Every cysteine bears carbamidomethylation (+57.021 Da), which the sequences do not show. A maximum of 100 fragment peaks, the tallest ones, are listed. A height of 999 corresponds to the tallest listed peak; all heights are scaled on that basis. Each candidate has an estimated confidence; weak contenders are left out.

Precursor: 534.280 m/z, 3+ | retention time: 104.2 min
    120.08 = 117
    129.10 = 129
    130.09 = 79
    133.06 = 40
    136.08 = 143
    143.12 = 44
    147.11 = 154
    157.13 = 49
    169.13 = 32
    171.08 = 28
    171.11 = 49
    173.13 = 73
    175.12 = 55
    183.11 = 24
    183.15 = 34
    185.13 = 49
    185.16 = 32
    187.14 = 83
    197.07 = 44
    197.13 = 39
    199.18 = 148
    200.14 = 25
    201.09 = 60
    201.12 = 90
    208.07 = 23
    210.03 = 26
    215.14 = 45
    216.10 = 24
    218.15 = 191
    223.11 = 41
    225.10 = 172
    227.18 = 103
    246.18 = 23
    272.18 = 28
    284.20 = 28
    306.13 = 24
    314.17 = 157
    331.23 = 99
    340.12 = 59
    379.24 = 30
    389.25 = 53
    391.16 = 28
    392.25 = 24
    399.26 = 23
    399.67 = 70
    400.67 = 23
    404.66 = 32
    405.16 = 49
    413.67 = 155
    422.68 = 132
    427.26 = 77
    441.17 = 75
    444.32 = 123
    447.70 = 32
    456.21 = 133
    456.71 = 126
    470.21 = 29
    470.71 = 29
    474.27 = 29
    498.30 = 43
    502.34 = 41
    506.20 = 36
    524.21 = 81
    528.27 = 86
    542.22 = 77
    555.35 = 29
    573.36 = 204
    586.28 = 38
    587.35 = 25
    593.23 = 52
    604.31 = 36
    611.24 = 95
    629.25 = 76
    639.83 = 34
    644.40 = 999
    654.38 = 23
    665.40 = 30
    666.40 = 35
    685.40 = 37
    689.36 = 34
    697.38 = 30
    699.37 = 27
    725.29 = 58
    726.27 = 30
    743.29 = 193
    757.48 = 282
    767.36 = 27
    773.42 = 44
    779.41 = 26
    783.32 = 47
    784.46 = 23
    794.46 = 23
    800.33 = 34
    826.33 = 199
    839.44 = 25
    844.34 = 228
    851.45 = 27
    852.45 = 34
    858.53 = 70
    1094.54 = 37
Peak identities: 147.11: y1+, 218.15: y2+, 331.23: y3+, 444.32: y4+, 573.36: y5+, 644.40: y6+, 757.48: y7+, 379.24: y7++, 858.53: y8+, 225.10: b2+, 340.12: b3+, 441.17: b4+, 542.22: b5+, 629.25: b6+, 743.29: b7+, 844.34: b8+, 422.68: b8++, 129.10: y1-H2O+, 130.09: y1-NH3+, 200.14: y2-H2O+, 201.12: y2-NH3+, 524.21: b5-H2O+, 611.24: b6-H2O+, 306.13: b6-H2O++, 725.29: b7-H2O+, 726.27: b7-NH3+, 826.33: b8-H2O+, 413.67: b8-H2O++, 470.21: b9-H2O++, 528.27: precursor-H2O+++, 157.13: int(LA-CO), 185.13: int(LA), 187.14: int(TL-CO), 197.13: int(TL-H2O), 199.18: int(LL-CO), 201.09: int(AQ[Deamidated]), 215.14: int(TL), 216.10: int(NT), 227.18: int(LL), 314.17: int(LAQ[Deamidated]), 405.16: int(DTTS), 427.26: int(LAQ[Deamidated]L), 470.71: b9-H2O++ M+1
What it could be: {"SHDTTSNTLAQ[Deamidated]LLAK": "confident"}
Modifications: deamidation on Q11 | Monoisotopic mass: 1599.8104 Da | Bonds covered: 13 of 14 | Organism: Homo sapiens | Neutral mass: 1599.818 Da | Order not shown by the fragments: S1-H2

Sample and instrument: Sample source (organism): Homo sapiens. Recorded for this sample: material: glioblastoma cell line cells. Peptide fragmentation: HCD.